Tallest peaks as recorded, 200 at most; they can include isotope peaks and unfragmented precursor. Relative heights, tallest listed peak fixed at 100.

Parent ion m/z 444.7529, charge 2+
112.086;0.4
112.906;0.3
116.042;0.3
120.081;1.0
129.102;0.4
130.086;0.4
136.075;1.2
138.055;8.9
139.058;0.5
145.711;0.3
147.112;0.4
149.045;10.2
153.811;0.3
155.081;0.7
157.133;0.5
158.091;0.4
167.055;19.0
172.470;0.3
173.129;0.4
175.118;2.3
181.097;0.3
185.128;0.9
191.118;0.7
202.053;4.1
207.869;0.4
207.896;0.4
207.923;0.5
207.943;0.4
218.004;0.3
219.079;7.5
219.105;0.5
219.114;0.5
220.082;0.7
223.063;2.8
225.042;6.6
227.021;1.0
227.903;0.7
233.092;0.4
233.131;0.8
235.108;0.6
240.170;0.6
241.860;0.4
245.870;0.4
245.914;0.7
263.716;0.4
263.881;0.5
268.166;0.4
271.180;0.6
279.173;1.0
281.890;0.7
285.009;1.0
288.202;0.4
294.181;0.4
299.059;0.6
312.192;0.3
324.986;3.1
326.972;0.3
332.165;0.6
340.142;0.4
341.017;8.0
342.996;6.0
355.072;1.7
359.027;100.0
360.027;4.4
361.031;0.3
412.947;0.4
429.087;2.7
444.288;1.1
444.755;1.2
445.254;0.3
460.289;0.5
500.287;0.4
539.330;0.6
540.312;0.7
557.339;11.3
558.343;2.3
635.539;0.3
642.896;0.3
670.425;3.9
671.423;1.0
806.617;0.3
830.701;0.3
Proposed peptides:
1. AM(ox)IPTLAR: probable, 90%
Modifications: oxidation on M2 | Elemental formula: C38H69N11O11S | Precursor error: +1.5 ppm | Share of listed intensity explained: 14% | Bonds covered: 4 of 7 | Order taken from the database: A1-M2, T5-A7
Identified fragments: 112.086 [imm R-NH3], 155.081 [b2-CH4SO], 158.091 [y1-NH3], 175.118 [y1], 219.079 [b2], 220.082 [b2 13C], 268.166 [b3-CH4SO], 279.173 [y5++], 332.165 [b3], 460.289 [y4], 539.330 [y5-H2O], 540.312 [y5-NH3], 557.339 [y5], 558.343 [y5 13C], 670.425 [y6], 671.423 [y6 13C]

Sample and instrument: The sample was digested using trypsin. MS instrument: Q Exactive | fragmentation: HCD.